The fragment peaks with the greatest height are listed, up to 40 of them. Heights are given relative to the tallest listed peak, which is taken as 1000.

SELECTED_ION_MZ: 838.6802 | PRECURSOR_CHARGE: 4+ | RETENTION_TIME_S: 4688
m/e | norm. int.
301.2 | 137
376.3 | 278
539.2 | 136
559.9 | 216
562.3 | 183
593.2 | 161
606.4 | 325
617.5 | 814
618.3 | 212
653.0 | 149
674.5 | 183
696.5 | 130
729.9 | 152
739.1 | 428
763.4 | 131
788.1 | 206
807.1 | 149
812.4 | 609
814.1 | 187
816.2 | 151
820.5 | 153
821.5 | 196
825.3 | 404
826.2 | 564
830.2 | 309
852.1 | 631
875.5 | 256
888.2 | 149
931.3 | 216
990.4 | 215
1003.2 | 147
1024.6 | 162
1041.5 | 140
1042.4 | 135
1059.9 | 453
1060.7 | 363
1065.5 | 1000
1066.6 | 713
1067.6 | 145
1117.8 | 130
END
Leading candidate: (+229.16)-LK(+229.16)EC(+57.02)EDASEEPEEK(+229.16)DANQGEK(+229.16)
Confidence: 99%
Could also be: none
Modifications: a TMT 6/10/11-plex tag on the N-terminus, a TMT 6/10/11-plex tag on K2, carbamidomethylation on C4, a TMT 6/10/11-plex tag on K14 and a TMT 6/10/11-plex tag on K21 | Formula: C129[13C]16H235N31[15N]4O52S | Theoretical neutral mass: 3350.6959 Da | Precursor mass error: -1.3 ppm | Cleavages seen: 12 of 20 | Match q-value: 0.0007 | Source protein: Large neutral amino acids transporter small subunit 4 (SLC43A2, Q8N370) | Protein's organism: Homo sapiens | Measured neutral mass: 3350.692 Da | Residues whose order the peaks leave open: L1-E5, P11-E12, A16-N17, G19-E20
Fragment assignments: {"y1": 376.3, "y3": 562.3, "y6": 875.5, "y7": 990.4, "y8^2": 674.5, "y9^2": 739.1, "y11^2": 852.1, "y14^2": 1024.6, "y15^2": 1059.9, "y16^2": 1117.8, "b5^2": 559.9, "b6^2": 617.5, "b7^2": 653.0, "b8^2": 696.5, "b10^2": 825.3, "b13^2": 1003.2, "b17^3": 888.2, "b3-NH3": 812.4}

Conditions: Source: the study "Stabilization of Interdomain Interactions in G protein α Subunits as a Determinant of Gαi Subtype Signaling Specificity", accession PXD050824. The sample originates from Homo sapiens. Peptides were produced with trypsin as the protease. MS2 spectra: CID, acquired on Orbitrap Fusion. Fragments were measured at unit resolution, so match them within 0.5 m/z.